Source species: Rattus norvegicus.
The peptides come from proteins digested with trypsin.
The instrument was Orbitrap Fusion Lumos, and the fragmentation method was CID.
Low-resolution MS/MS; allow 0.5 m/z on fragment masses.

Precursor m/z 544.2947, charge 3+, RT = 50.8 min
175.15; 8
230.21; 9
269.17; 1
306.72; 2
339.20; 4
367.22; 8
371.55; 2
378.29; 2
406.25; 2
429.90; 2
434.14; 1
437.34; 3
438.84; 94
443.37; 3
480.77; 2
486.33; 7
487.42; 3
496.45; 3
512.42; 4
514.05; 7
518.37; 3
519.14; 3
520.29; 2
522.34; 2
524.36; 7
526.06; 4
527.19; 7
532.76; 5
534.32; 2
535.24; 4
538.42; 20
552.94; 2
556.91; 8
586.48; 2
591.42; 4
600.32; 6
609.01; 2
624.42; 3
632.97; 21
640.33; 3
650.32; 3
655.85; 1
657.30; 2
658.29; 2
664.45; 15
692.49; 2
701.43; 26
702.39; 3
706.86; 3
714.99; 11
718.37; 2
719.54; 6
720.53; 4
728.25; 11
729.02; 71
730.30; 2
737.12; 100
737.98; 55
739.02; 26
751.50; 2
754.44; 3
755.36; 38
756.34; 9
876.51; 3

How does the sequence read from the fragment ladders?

Precursor: m/z 544.2947; charge: 3+; neutral mass: 1629.862 Da.

y series from the C-terminal end, starting value H2O + H+ (19.018):
y1 175.15: +156.13 = R
y? 519.14: +343.99 = an unread stretch
y? 876.51: +357.37 = K(+229.16)
Delta mass, final y ion to intact peptide (MH+): 754.36 = an unread stretch

b ladder as read from the N-terminus, with a proton (1.007) as the base:
b1 367.22: +366.21 = H with the terminal +229.16
b2 527.19: +159.97 = C(+57.02)
b3 640.33: +113.14 = L/I
b4 755.36: +115.03 = D

So far the sequence reads [TMT6plex]-HC[Carbamidomethyl]LDK[TMT6plex][343.99 Da]R, with masses in place of the unread parts. Leu and Ile weigh the same, so both are written L.

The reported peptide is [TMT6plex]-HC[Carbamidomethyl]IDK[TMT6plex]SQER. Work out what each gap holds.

The gap of 343.99 is SQE, calculated 344.133.
The whole peptide comes to 1629.866 Da, against 1629.862 measured.

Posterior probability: 0.99
Peak annotations:
175.15	y1
339.20	a1
367.22	b1
438.84	y5++
496.45	y6++
519.14	y4
527.19	b2
538.42	precursor-H2O+++
552.94	y7++
556.91	b5++
600.32	b6++
632.97	y8++
640.33	b3
664.45	b7++
729.02	b8++
755.36	b4
756.34	b4 iso1
876.51	y5